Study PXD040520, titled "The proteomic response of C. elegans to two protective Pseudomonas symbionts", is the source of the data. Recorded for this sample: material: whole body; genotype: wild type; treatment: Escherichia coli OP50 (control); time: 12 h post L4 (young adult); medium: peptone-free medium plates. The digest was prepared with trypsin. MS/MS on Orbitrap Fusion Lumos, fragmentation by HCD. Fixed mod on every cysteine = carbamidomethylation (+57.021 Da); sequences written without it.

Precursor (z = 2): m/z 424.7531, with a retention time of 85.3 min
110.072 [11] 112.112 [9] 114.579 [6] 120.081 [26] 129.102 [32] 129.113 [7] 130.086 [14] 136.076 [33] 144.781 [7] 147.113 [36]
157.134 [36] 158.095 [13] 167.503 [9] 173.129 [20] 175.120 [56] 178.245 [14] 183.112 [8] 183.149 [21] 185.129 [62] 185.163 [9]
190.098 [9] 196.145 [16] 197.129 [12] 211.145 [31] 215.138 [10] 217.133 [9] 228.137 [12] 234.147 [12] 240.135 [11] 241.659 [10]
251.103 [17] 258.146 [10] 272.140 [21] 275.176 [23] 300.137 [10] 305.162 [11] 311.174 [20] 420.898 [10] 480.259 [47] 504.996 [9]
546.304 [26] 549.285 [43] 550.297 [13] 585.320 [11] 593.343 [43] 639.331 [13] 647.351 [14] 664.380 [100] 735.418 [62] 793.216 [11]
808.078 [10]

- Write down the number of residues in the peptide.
  8 residues long.

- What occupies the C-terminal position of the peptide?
  R (arginine).

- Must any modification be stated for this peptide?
  No, none to report.

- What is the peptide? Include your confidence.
  LAALSAFR
ID confidence: 99%
Close rivals: none close

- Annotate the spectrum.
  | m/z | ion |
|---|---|
| 664.380 | y6 |
| 735.418 | y7 |
| 185.129 | b2 |
| 175.120 | y1 |
| 480.259 | y4 |
| 593.343 | y5 |
| 157.134 | a2 |
| 120.081 | F immonium |
| 647.351 | y6-17 |
| 158.095 | y1-17 |
| 305.162 | y2-17 |
| 129.113 | R immonium |

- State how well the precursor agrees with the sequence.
  Taking 424.7531 as the calculated m/z, the error equals +0.1 ppm.

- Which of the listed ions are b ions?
  b2.

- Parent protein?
  RNA helicase (CELE_H20J04.4, Q2WF63), residues 377 to 384.

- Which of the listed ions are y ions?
  y1, y4, y5, y6 and y7.